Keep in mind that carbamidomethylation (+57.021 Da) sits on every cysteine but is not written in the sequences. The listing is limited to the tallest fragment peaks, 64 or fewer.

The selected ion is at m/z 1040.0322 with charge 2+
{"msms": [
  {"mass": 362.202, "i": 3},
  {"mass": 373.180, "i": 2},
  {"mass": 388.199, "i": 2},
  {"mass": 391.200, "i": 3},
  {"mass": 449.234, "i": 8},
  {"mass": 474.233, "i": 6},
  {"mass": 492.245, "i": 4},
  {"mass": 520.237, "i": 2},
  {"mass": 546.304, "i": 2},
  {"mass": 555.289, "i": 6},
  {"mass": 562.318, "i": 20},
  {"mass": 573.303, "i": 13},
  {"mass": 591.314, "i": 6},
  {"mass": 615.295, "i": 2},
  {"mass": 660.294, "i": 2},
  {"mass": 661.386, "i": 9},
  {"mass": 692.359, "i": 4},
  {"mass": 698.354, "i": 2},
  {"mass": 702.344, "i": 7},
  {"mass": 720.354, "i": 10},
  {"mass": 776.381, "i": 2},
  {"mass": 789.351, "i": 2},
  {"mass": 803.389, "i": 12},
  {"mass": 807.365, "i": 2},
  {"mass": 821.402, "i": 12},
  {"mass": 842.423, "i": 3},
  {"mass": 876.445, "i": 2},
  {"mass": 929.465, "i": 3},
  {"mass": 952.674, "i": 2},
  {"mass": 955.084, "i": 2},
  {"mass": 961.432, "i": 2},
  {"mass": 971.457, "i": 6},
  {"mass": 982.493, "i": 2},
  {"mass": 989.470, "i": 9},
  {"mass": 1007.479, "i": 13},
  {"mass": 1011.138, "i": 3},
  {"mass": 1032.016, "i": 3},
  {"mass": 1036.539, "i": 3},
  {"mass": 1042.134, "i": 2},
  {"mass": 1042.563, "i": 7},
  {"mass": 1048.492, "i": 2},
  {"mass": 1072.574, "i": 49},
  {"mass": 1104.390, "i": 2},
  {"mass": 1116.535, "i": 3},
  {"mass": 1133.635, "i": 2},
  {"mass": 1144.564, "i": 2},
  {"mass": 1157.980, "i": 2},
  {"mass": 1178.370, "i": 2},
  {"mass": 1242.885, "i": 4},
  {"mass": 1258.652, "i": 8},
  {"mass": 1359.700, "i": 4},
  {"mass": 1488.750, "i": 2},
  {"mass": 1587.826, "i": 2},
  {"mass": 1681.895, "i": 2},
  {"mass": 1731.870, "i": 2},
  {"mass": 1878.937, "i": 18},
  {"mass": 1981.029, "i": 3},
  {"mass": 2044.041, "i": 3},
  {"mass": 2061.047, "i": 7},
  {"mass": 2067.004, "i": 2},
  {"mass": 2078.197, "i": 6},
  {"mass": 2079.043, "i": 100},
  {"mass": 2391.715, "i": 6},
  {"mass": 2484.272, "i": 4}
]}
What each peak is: [(362.202, "y4"), (449.234, "y5 +S"), (562.318, "y6 +L"), (661.386, "y7 +V"), (1072.574, "y10 +PWQ"), (1258.652, "y11 +W"), (1359.700, "y12 +T"), (1488.750, "y13 +E"), (1587.826, "y14 +V"), (1731.870, "y16 +GS"), (1878.937, "y17 +F"), (492.245, "b5"), (591.314, "b6 +V"), (720.354, "b7 +E"), (821.402, "b8 +T"), (1007.479, "b9 +W"), (474.233, "b5-H2O"), (573.303, "b6-H2O"), (702.344, "b7-H2O"), (803.389, "b8-H2O"), (989.470, "b9-H2O"), (692.359, "a7"), (2079.043, "prec")]
Call: SLFGSVETWPWQVLSTGGK, probability 99%
Monoisotopic mass: 2078.0473 Da
Precursor error: +1.2 ppm
Matched intensity: 73%
Bond coverage: 11 of 18
Protein match: Heme-binding protein 1 (Hebp1, Q9R257)
Position in protein: 8-26

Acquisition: The material is from Mus musculus. Proteolysis: trypsin. Measured on timsTOF Pro. Fragment peaks have been charge-reduced to 1+ wherever their charge could be determined.